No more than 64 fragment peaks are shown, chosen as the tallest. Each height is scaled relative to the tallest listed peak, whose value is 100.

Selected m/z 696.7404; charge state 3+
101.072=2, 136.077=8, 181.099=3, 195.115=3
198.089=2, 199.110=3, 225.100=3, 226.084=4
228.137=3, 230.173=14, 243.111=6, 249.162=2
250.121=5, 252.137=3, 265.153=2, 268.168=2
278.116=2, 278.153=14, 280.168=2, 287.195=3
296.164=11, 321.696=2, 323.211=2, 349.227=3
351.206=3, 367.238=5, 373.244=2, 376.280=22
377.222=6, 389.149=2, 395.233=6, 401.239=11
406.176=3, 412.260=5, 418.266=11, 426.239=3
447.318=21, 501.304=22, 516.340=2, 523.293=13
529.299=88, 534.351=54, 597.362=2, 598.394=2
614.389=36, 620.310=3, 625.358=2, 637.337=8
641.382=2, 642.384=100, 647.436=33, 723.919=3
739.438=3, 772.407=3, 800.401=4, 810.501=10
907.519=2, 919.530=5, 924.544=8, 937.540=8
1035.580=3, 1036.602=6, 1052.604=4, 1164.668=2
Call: (tmt)-GNQIPPTVQNYLSAK(tmt)
P(correct): 99%
PTMs: a TMT 6/10/11-plex tag on the N-terminus and a TMT 6/10/11-plex tag on K15
Calculated monoisotopic mass: 2087.1781 Da
Precursor error: +10.2 ppm
Matched intensity: 89%
Protein: Ig domain protein (Dhaf_4481, B8FWI4)
Position in protein: 283-297
Residues whose order the peaks leave open: P6-T7
Labelled peaks:
101.072=2 immonium Q, 136.077=8 immonium Y, 181.099=3 internal PT-H2O, 195.115=3 internal PP
198.089=2 unassigned, 199.110=3 internal PT, 225.100=3 unassigned, 226.084=4 unassigned
228.137=3 internal VQ, 230.173=14 whole tag, 243.111=6 internal NQ, 249.162=2 unassigned
250.121=5 internal NY-CO, 252.137=3 unassigned, 265.153=2 unassigned, 268.168=2 unassigned
278.116=2 internal NY, 278.153=14 internal PPT-H2O, 280.168=2 unassigned, 287.195=3 b1
296.164=11 internal PPT, 321.696=2 unassigned, 323.211=2 unassigned, 349.227=3 unassigned
351.206=3 unassigned, 367.238=5 unassigned, 373.244=2 a2, 376.280=22 y1
377.222=6 unassigned, 389.149=2 unassigned, 395.233=6 internal PPTV, 401.239=11 b2
406.176=3 internal QNY, 412.260=5 unassigned, 418.266=11 unassigned, 426.239=3 internal PTVQ
447.318=21 y2, 501.304=22 a3, 516.340=2 y3-H2O, 523.293=13 internal PPTVQ
529.299=88 b3, 534.351=54 y3, 597.362=2 unassigned, 598.394=2 unassigned
614.389=36 a4, 620.310=3 unassigned, 625.358=2 b4-NH3, 637.337=8 internal PPTVQN
641.382=2 unassigned, 642.384=100 b4, 647.436=33 y4, 723.919=3 y11²⁺
739.438=3 b5, 772.407=3 unassigned, 800.401=4 unassigned, 810.501=10 y5
907.519=2 y6-NH3, 919.530=5 b7-H2O, 924.544=8 y6, 937.540=8 b7
1035.580=3 y7-NH3, 1036.602=6 b8, 1052.604=4 y7, 1164.668=2 b9

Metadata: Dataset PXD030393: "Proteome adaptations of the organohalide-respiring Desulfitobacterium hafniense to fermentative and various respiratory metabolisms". The sample under study is from Desulfitobacterium hafniense DCB-2. The sample: strain: DCB-2; material: cells; extract: OFF-Gel peptide fraction; fraction: 12. Protein digestion was performed with trypsin. Acquired on Orbitrap Fusion Lumos with HCD.